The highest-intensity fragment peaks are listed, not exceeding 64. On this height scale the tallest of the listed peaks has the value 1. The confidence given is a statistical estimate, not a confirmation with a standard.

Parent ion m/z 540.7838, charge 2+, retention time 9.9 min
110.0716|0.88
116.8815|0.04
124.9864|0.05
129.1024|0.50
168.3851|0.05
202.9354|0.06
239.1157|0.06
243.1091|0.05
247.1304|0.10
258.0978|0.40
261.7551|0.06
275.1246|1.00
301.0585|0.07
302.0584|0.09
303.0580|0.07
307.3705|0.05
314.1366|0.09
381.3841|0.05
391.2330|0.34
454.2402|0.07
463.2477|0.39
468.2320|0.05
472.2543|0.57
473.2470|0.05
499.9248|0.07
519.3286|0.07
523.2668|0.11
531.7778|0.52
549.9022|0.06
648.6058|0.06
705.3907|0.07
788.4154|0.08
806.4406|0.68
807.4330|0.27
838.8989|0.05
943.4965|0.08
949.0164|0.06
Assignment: HHTGEKPFK 0.99
Elemental formula: C49H73N15O13
Calculated mass: 1079.5512 Da
Bond coverage: 5 of 8
Residues the ladder does not order: G4-E5, P7-K9
Peak annotations:
- 110.0716: H immonium
- 129.1024: y(1)-H2O
- 239.1157: internal-HT
- 247.1304: a(2)
- 275.1246: b(2)
- 391.2330: y(3)
- 463.2477: y(8)-H2O++
- 472.2543: y(8)++
- 519.3286: y(4)
- 531.7778: precursor-H2O++
- 705.3907: y(6)
- 806.4406: y(7)
- 943.4965: y(8)

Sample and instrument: Origin (species): Homo sapiens. Recorded for this sample: strain: HEK293T; medium: DMEM with 10% fetal calf serum and 2 mM glutamine; method: Q Exactive, HCD, label-free. Peptides were generated by digestion with trypsin. The data were collected using HCD fragmentation.